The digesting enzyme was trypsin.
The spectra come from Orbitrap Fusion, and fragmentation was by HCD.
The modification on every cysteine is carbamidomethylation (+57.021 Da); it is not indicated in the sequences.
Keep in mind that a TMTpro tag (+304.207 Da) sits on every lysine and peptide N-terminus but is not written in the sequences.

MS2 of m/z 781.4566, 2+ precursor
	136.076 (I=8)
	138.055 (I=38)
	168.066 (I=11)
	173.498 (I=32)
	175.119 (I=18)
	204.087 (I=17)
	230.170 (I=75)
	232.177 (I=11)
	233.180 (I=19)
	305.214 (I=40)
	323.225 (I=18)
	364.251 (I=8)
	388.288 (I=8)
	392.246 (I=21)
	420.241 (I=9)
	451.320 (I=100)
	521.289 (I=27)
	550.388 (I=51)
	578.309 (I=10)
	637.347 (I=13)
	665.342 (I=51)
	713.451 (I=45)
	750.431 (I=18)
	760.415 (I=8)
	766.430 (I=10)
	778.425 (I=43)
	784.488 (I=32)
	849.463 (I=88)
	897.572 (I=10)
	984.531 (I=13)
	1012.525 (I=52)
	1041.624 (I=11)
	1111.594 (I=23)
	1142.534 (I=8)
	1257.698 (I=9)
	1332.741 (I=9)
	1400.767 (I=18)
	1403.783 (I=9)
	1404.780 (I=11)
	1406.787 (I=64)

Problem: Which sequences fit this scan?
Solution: SEGSLAYVK [99%]

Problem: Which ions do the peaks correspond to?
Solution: {"imm(Y)": 136.076, "tag ion": 305.214, "a1": 364.251, "b1": 392.246, "y1": 451.320, "b2": 521.289, "y2": 550.388, "b3": 578.309, "a4": 637.347, "b4": 665.342, "y3": 713.451, "a5": 750.431, "b5-18": 760.415, "b5": 778.425, "y4": 784.488, "b6": 849.463, "y5": 897.572, "a7": 984.531, "b7": 1012.525, "y7": 1041.624, "b8": 1111.594}